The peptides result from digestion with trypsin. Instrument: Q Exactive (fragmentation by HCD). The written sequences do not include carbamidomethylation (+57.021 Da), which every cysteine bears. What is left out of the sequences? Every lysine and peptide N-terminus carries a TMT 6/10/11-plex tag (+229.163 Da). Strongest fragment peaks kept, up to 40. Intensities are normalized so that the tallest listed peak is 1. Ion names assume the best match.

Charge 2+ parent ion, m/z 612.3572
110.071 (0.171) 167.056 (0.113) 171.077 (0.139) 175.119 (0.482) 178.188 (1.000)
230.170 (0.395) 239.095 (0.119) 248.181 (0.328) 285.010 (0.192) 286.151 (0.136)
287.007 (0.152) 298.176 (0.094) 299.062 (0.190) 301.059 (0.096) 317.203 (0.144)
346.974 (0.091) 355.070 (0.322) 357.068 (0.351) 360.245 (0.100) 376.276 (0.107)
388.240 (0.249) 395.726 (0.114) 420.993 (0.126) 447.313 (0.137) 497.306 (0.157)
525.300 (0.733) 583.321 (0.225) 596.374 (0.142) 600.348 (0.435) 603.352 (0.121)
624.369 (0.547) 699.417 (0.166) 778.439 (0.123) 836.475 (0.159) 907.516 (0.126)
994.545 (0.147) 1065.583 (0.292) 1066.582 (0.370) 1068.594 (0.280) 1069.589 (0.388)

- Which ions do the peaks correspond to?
    175.119 y1
  600.348 y5
  699.417 y6
  836.475 y7
  907.516 y8
  317.203 b1
  388.240 b2
  525.300 b3
  624.369 b4
  286.151 y2-NH3
  583.321 y5-NH3
  395.726 b6-H2O 2+
  360.245 a2
  497.306 a3
  596.374 a4
  603.352 precursor-H2O 2+
  298.176 internal PSL
  110.071 imm H
  230.170 intact tag

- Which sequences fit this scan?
  1. SAHVPSLQR: very strong